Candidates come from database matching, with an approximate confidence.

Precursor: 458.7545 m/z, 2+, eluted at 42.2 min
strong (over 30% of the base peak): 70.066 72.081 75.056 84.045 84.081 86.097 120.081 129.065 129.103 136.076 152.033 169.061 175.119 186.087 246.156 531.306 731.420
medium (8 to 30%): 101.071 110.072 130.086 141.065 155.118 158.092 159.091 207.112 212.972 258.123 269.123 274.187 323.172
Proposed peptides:
1. GQTVAWVR, probability 98%
Monoisotopic mass: 915.4926 Da
Error: +2.0 ppm
Cleavages seen: 4 of 7
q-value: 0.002
Order not shown by the fragments: G1-Q2, T3-V4, A5-W6
Peak labels: 72.081 = immonium V | 84.045 = immonium Q-NH3 | 101.071 = immonium Q | 158.092 = a2+ | 159.091 = immonium W | 169.061 = b2-NH3+ | 175.119 = y1+ | 186.087 = b2+ | 258.123 = internal-AW | 269.123 = b3-H2O+ | 274.187 = y2+ | 531.306 = y4+ | 731.420 = y6+

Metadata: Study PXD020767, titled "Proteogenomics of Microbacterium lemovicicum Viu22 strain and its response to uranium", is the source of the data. Species of origin: Microbacterium sp. LEw-1055. Conditions of this sample: strain: Viu22. The sample was digested using trypsin. Recorded on Q Exactive HF.